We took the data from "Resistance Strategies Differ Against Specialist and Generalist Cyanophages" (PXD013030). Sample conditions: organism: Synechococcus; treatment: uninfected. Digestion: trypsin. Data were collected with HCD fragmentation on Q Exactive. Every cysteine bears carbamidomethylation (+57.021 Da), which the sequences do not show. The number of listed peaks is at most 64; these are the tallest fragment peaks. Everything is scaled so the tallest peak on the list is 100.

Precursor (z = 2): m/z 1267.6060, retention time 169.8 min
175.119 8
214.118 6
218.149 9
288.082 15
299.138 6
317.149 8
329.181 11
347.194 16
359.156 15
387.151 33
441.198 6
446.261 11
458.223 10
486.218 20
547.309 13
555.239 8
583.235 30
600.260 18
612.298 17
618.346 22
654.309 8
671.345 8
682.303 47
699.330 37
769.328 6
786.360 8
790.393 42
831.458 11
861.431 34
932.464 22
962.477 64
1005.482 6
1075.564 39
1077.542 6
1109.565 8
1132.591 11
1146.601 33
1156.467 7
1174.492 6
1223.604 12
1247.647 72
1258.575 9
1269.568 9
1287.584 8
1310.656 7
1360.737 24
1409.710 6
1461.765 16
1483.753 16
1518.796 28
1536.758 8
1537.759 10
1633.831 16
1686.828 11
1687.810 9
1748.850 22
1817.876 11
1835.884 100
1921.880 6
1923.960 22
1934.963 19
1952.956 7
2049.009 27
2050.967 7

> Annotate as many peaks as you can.
218.149 -> y(2) +AK | 347.194 -> y(3) +E | 446.261 -> y(4) +V | 547.309 -> y(5) +T | 618.346 -> y(6) +A | 790.393 -> y(8) +GD | 861.431 -> y(9) +A | 962.477 -> y(10) +T | 1075.564 -> y(11) +L | 1146.601 -> y(12) +A | 1247.647 -> y(13) +T | 1360.737 -> y(14) +I | 1461.765 -> y(15) +T | 1518.796 -> y(16) +G | 1633.831 -> y(17) +D | 1748.850 -> y(18) +D | 1835.884 -> y(19) +S | 1934.963 -> y(20) +V | 2049.009 -> y(21) +N | 288.082 -> b(3) +GDD | 387.151 -> b(4) +V | 486.218 -> b(5) +V | 600.260 -> b(6) +N | 699.330 -> b(7) +V | 786.360 -> b(8) +S | 1174.492 -> b(12) | 1287.584 -> b(13) +I | 329.181 -> y(3)-H2O | 1817.876 -> y(19)-H2O | 583.235 -> b(6)-NH3 | 682.303 -> b(7)-NH3 | 769.328 -> b(8)-NH3 | 1156.467 -> b(12)-H2O | 1269.568 -> b(13)-H2O | 359.156 -> a(4) | 458.223 -> a(5) | 214.118 -> internal VN

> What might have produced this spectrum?
1) GDDVVNVSDDGTITALTAGDATVEAK - 0.99

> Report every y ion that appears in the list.
y2, y3, y4, y5, y6, y8, y9, y10, y11, y12, y13, y14, y15, y16, y17, y18, y19, y20 and y21.